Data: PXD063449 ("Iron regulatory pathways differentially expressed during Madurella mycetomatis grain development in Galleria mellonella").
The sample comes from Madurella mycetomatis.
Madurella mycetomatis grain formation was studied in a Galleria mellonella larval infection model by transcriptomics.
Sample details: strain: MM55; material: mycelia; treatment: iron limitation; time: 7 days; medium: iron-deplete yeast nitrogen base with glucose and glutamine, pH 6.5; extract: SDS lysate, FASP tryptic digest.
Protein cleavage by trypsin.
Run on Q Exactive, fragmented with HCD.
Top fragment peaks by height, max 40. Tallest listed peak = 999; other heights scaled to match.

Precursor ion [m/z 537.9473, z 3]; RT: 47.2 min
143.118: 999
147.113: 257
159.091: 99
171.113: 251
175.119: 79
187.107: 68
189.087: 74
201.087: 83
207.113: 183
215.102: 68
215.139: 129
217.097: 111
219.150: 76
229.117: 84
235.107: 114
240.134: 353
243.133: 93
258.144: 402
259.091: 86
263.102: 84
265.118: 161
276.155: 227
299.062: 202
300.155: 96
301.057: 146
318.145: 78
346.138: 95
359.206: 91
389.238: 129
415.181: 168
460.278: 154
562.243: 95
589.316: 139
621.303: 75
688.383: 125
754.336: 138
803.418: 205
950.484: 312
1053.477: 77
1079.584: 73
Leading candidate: AVFSEKFDVEAIEK - 99%
Calculated monoisotopic mass: 1610.8192 Da; Mass error: +0.5 ppm; Share of listed intensity explained: 69%; Cleavages seen: 9 of 13; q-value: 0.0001; Observed mass: 1610.820 Da; Stretches of unproven order: A1-V2, F3-K6
Interpreted peaks:
y1	147.113
y2	276.155
y3	389.238
y4	460.278
y5	589.316
y6	688.383
y7	803.418
y8	950.484
b2	171.113
y2-H2O	258.144
a2	143.118
int. DV-CO	187.107
int. EA	201.087
int. FS-CO	207.113
int. DV	215.102
int. IE-CO	215.139
int. FS-H2O	217.097
int. VE	229.117
int. FS	235.107
int. IE	243.133
int. FD	263.102
int. VEA	300.155
int. DVEA	415.181